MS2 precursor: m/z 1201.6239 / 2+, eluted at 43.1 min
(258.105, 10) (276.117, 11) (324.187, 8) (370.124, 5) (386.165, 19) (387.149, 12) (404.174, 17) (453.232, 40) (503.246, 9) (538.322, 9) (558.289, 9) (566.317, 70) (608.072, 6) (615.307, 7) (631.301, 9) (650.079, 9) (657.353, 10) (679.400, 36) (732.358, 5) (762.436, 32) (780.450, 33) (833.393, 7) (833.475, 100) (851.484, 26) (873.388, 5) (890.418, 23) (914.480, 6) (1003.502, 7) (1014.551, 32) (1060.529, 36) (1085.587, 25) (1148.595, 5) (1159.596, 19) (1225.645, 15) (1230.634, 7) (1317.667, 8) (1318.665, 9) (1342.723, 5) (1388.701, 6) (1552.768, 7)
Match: [Gln->pyro-Glu]-QIVEILTAYASAVGIGTTQVQQE
Estimated probability: 99%
Formula: C106H172N26O37
Error: -1.8 ppm
Protein match: MICOS complex subunit Mic60 (Immt, Q8CAQ8)
Location: 735-757
Observed mass: 2401.233 Da
Stretches of unproven order: Q1-V3, Q22-E23
Explained peaks: 833.475 (b8-H2O), 566.317 (b5), 453.232 (b4), 1060.529 (y10), 679.400 (b6), 780.450 (b7), 1014.551 (b9), 762.436 (b7-H2O), 851.484 (b8), 1085.587 (b10), 890.418 (y8), 386.165 (y3-H2O), 1159.596 (y11), 404.174 (y3), 1225.645 (b12-H2O), 387.149 (y3-NH3), 276.117 (y2), 258.105 (y2-H2O), 1318.665 (y13 13C), 503.246 (y4), 538.322 (a5), 631.301 (y5), 324.187 (b3), 1317.667 (y13), 1003.502 (y9), 833.393 (y7), 1230.634 (y12), 1388.701 (y14), 873.388 (y8-NH3), 1342.723 (b13), 732.358 (y6)

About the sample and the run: Origin (species): Mus musculus. Sample details: material: spleen macrophages; health: beta-thalassemia; genotype: Hbbth3/+ (heterozygous beta1/beta2 globin deletion). The peptides result from digestion with trypsin. Source instrument: timsTOF Pro 2.